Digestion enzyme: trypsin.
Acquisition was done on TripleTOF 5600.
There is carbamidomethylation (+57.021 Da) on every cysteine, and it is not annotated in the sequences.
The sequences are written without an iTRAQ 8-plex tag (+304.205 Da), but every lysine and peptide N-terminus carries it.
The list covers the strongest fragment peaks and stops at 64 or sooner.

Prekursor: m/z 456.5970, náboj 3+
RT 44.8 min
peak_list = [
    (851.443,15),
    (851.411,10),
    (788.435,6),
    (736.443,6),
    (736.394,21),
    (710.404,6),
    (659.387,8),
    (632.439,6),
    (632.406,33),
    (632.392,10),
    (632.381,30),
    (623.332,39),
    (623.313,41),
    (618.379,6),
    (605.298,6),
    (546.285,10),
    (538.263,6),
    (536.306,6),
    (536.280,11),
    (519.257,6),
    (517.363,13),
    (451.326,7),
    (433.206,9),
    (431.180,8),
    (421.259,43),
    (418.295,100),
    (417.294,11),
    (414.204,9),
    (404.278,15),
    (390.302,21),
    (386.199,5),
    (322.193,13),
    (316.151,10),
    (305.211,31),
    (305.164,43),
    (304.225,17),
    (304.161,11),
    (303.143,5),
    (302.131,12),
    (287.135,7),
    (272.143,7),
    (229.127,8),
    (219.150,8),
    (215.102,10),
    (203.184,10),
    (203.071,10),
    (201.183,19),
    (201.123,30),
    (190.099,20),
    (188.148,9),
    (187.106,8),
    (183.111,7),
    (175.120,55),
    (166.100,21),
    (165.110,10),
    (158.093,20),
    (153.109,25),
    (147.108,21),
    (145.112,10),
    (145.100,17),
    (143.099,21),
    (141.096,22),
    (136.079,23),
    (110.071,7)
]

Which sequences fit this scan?
IVDISDVFR
Confidence: 0.99

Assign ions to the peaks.
158.093: y1-NH3 | 175.120: y1 | 305.164: y2-NH3 | 305.211: tag ion | 316.151: internal-DIS | 322.193: y2 | 390.302: a1 | 418.295: b1 | 421.259: y3 | 517.363: b2 | 519.257: y4-NH3 | 536.280: y4 | 605.298: y5-H2O | 623.313: y5 | 632.392: b3 | 736.394: y6 | 851.411: y7

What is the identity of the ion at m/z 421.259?
The ion observed at m/z 421.259 is y3. It represents the last 3 residues (VFR), charge 1+.

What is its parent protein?
Aminoacyl-transfer RNA synthetases class-II family profile domain-containing protein (DARS2, A0ABI7WC23), residues 340 to 348.